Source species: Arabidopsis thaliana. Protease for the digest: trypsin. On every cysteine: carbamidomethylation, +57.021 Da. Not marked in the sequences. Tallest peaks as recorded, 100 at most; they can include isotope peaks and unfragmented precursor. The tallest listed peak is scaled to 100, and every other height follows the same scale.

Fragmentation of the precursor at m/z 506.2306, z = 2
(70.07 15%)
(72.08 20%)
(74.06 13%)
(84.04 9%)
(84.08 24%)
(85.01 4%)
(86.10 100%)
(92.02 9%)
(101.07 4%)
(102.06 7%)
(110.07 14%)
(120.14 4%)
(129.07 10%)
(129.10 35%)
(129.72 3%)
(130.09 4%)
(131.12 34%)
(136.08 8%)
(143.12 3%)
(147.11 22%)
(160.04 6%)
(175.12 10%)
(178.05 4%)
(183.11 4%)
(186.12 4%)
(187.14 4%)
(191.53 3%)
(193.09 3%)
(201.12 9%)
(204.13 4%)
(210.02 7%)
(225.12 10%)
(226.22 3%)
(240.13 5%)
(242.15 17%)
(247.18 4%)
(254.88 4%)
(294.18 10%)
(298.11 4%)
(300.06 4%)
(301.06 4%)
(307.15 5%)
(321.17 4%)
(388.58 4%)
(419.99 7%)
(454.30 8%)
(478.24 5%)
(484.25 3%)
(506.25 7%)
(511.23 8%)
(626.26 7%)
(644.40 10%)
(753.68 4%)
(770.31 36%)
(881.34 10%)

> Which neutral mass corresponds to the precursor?
It is 1010.447 Da, since (m/z − 1.00728) × 2 gives that value.

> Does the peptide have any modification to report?
No, there is none to report.

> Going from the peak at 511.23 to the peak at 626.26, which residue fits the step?
The gap comes to 115.03. The residue that fits is aspartate (D), residue mass 115.03.

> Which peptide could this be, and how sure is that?
LQGSDGCFK
How sure: 99%

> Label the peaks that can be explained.
immonium L/I: 86.10
y7: 770.31
y1-H2O: 129.10
immonium K-NH3: 84.08
y1: 147.11
b2: 242.15
b2-NH3: 225.12
y8-NH3: 881.34
y2: 294.18
immonium Q-NH3: 84.04
y4: 511.23
y5: 626.26
immonium Q: 101.07
y1-NH3: 130.09